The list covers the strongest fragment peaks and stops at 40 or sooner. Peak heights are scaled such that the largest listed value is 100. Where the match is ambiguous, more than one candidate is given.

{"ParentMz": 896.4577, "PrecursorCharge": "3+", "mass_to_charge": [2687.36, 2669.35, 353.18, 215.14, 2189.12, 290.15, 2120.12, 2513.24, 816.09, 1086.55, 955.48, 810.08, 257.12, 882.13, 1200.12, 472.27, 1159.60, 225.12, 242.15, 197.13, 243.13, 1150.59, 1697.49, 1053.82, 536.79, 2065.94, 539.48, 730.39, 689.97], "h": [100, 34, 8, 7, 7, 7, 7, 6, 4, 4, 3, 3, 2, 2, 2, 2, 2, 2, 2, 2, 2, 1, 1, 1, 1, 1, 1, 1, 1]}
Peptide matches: {"ELQQAENITTTTREEAALIREDR": "very likely"}
Mods: none
Calculated monoisotopic mass: 2686.3522 Da
Error: -0.3 ppm
Explained intensity: 68%
Bond coverage: 6 of 22
Order taken from the database: E1-L2, A5-E14, A16-E21
Fragment assignments:
a2 215.14
b2-18 225.12
b2 243.13
y2 290.15
b3-18 353.18
y8^2+ 472.27
y9^2+ 536.79
y19-17^2+ 1086.55
y20-17^2+ 1150.59
y19 2189.12
b22 2513.24
p 2687.36

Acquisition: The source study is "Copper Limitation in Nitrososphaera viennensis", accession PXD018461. The sample material stems from Nitrososphaera viennensis EN76. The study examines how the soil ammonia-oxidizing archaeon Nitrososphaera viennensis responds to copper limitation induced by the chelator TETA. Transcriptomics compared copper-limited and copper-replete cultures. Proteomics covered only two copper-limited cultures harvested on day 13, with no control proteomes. Digestion of the proteins employed trypsin. Mass spectrometer used: Q Exactive Plus. The software merged each recognised isotope cluster into one peak at charge 1.